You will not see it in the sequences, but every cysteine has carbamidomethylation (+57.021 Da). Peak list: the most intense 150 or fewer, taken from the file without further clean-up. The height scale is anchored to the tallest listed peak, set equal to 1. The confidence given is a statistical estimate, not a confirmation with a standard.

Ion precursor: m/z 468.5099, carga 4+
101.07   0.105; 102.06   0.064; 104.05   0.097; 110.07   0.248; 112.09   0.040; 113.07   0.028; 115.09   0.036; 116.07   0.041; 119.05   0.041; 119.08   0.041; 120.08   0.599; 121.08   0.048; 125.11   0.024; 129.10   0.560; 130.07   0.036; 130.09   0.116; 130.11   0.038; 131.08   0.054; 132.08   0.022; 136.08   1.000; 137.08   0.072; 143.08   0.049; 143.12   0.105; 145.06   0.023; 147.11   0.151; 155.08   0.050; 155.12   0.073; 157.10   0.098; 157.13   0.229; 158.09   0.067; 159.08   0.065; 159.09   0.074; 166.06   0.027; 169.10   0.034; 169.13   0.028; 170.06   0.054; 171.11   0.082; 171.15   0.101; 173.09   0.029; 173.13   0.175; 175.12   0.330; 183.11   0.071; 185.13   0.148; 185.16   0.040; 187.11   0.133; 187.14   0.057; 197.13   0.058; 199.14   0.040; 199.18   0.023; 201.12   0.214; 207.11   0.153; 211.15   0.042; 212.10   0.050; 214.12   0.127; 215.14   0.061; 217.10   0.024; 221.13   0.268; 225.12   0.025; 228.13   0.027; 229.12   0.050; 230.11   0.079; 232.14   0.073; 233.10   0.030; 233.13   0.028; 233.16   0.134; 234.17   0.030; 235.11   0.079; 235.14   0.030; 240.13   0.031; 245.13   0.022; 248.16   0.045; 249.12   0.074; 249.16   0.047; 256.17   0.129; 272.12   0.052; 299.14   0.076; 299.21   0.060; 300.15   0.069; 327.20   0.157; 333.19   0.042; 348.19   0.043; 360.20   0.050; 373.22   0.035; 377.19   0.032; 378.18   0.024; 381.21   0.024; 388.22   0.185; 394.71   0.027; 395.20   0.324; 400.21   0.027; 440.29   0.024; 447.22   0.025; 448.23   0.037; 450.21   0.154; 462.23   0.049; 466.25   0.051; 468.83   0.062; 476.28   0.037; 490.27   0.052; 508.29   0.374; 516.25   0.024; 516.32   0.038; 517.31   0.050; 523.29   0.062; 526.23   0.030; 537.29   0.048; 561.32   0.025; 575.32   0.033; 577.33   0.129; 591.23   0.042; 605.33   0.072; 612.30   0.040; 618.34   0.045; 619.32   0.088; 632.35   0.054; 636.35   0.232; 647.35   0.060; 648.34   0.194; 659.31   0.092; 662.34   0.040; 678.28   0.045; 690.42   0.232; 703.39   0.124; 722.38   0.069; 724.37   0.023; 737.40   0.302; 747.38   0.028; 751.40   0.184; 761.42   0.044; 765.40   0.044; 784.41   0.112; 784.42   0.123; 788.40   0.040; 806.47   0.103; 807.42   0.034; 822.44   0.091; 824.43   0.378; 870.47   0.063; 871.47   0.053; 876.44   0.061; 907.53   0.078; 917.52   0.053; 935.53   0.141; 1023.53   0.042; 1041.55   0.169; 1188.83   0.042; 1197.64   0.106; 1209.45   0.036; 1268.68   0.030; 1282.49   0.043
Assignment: LAAAIYAGVGSIHMKPGSK
Conf.: 0.99
Chemical formula: C84H139N23O23S
Monoisotopic mass: 1870.0135 Da
Mass error: -1.6 ppm
Matched intensity: 31%
Bond coverage: 12 of 18
Organism: Trypanosoma brucei
Measured neutral mass: 1870.010 Da
Fragment annotation: 104.05 (M immonium); 110.07 (H immonium); 129.10 (y1-H2O); 130.09 (y1-NH3); 130.11 (y1-H2O iso1); 136.08 (Y immonium); 137.08 (Y immonium iso1); 147.11 (y1); 157.13 (a2); 185.13 (b2); 214.12 (internal AAA); 228.13 (internal AGV); 256.17 (b3); 299.21 (a4); 327.20 (b4); 348.19 (internal AIY); 388.22 (y4); 395.20 (internal GSIH); 440.29 (b5); 516.32 (y5); 647.35 (y6); 784.41 (y7); 870.47 (y18-H2O²⁺); 1023.53 (y10-H2O); 1041.55 (y10); 1197.64 (y12); 1268.68 (y13)

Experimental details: Origin (species): Trypanosoma brucei. The sample: material: cells; time: bloodstream form. Proteins were cut into peptides with trypsin. Spectra from Q Exactive. The peak lists were processed by MaxQuant, which moves fragments of known charge to their 1+ m/z.